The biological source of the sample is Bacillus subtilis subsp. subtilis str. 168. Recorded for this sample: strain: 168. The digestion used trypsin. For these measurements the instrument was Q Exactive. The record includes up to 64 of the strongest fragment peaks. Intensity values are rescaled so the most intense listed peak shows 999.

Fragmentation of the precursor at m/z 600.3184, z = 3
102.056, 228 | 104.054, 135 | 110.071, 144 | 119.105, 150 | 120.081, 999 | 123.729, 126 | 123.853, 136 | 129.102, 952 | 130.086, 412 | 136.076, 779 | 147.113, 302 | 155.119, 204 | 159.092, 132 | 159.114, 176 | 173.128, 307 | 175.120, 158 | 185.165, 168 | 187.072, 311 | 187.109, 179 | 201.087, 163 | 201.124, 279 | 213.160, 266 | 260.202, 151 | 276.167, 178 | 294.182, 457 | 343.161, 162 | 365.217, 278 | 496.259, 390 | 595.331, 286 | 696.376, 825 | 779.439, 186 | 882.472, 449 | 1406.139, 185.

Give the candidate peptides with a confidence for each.
FKNDIIDASVTVMAFK
Certainty: 99%

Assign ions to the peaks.
147.113 y1+ | 294.182 y2+ | 365.217 y3+ | 496.259 y4+ | 595.331 y5+ | 696.376 y6+ | 882.472 y8+ | 276.167 b2+ | 129.102 y1-H2O+ | 130.086 y1-NH3+ | 159.114 internal SV-CO | 173.128 internal VT-CO | 187.072 internal DA | 187.109 internal SV | 201.124 internal VT | 343.161 internal NDI | 104.054 imm. M | 120.081 imm. F